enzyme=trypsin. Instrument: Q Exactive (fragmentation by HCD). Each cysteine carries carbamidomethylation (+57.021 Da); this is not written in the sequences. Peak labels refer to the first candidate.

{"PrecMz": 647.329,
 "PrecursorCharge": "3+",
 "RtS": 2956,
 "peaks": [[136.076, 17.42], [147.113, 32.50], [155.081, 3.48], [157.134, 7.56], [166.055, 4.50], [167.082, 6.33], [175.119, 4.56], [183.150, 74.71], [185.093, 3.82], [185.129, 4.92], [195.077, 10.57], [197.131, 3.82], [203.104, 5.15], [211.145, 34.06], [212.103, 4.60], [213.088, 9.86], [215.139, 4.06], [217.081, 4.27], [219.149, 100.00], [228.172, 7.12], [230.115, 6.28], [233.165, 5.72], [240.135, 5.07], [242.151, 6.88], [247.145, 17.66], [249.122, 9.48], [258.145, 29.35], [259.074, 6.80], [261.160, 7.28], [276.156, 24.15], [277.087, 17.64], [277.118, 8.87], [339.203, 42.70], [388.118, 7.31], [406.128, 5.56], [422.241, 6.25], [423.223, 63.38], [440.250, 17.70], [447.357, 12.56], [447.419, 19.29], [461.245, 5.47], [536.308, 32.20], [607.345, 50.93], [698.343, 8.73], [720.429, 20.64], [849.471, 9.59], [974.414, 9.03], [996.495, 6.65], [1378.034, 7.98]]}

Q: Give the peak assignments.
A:
219.149: a2
183.150: internal PI-CO
423.223: y3
607.345: y5
339.203: internal PIQ
211.145: internal PI
147.113: y1
536.308: y4
258.145: y2-H2O
276.156: y2
720.429: y6
440.250: internal PIQT
247.145: b2
277.087: internal EM(+15.99)
849.471: y7
249.122: internal FE-CO
277.118: internal FE
157.134: internal LA-CO
388.118: internal EEM(+15.99)-H2O
261.160: internal IF
242.151: internal IQ
259.074: internal EM(+15.99)-H2O
230.115: internal QT
233.165: internal IF-CO
406.128: internal EEM(+15.99)
185.129: internal LA
212.103: internal QT-H2O

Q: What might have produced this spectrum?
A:
#1 FVPIQTEEM(+15.99)ELAIFEK | 99%

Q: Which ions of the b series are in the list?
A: b2.

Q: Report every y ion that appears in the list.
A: y1, y2, y3, y4, y5, y6 and y7.

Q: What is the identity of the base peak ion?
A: The ion at m/z 219.149 is a2, corresponding to the first 2 residues (FV), charge 1+, minus CO.

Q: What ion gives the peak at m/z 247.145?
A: The annotation at m/z 247.145 is b2, which stands for the first 2 residues (FV), charge 1+.